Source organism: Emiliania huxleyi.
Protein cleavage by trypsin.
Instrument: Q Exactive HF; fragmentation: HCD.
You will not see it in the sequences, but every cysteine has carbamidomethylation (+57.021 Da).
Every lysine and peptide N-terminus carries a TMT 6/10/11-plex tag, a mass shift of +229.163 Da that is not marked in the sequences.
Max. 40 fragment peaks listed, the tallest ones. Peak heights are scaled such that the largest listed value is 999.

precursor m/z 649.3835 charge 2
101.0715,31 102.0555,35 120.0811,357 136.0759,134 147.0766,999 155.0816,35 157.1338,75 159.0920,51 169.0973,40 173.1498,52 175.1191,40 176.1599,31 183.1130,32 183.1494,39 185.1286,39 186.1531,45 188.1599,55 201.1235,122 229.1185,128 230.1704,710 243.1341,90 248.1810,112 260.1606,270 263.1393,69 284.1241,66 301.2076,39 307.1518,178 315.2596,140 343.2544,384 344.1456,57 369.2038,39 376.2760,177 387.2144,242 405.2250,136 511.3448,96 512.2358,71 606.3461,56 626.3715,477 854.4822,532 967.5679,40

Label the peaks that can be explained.
101.0715 (imm(Q)) | 147.0766 (y1) | 157.1338 (int LA-CO) | 169.0973 (int PA) | 185.1286 (int LA) | 201.1235 (int DL-CO) | 229.1185 (int DL) | 230.1704 (intact tag) | 243.1341 (y2-NH3) | 260.1606 (y2) | 284.1241 (int PAD) | 315.2596 (a1) | 343.2544 (b1) | 344.1456 (int DLD) | 511.3448 (b3) | 512.2358 (int PADLD) | 626.3715 (b4) | 854.4822 (b6) | 967.5679 (b7)

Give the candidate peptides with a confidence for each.
LPADLDLALQ
Match probability: 99%
Alternative assignments: none close

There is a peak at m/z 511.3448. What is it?
It is b3 at m/z 511.3448: the first 3 residues (LPA), charge 1+.

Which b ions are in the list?
b1, b3, b4, b6 and b7.

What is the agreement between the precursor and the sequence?
+2.5 ppm, based on a calculated m/z of 649.3819.

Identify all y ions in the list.
y1 and y2.